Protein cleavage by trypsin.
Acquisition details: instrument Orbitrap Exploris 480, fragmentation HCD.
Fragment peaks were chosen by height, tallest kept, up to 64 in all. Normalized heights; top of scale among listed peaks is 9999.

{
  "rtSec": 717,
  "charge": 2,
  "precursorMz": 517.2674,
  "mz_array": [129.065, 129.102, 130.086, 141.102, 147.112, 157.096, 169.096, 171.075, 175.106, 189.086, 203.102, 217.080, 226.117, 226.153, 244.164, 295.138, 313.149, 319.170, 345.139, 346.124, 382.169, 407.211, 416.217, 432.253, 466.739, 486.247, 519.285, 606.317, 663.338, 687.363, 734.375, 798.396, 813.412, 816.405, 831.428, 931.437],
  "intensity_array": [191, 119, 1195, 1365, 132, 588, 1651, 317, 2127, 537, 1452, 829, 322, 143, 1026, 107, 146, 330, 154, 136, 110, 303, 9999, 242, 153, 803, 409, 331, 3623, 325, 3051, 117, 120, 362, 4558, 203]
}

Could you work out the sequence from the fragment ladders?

The precursor sits at m/z 517.2674 with charge 2+, so the neutral mass is 1032.520 Da.

y-ion ladder, read starting at the C-terminus, from H2O plus a proton (19.018):
y 319.170: +300.152 = unidentified residues
y 432.253: +113.083 = L/I
y 519.285: +87.032 = S
y 606.317: +87.032 = S
y 663.338: +57.021 = G
y 734.375: +71.037 = A
y 831.428: +97.053 = P
From the final y ion to the whole peptide (MH+): 202.10 = possibly T + T

These steps get as far as {202.10}PAGSSL{300.152}, leaving the gaps open. L = Leu or Ile.

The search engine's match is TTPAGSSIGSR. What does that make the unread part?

TT accounts for the 202.10 gap (calc. 202.095).
GSR accounts for the 300.152 gap (calc. 300.155).
Its calculated mass is 1032.520 Da, and the precursor gives 1032.520.

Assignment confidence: 99%
Peak assignments: 129.065: int(AG) | 141.102: int(PA-CO) | 169.096: int(PA) | 175.106: a2 | 203.102: b2 | 226.117: int(PAG) | 313.149: int(PAGS) | 319.170: y3 | 407.211: y9-H2O^2+ | 416.217: y9^2+ | 432.253: y4 | 466.739: y10^2+ | 519.285: y5 | 606.317: y6 | 663.338: y7 | 734.375: y8 | 813.412: y9-H2O | 831.428: y9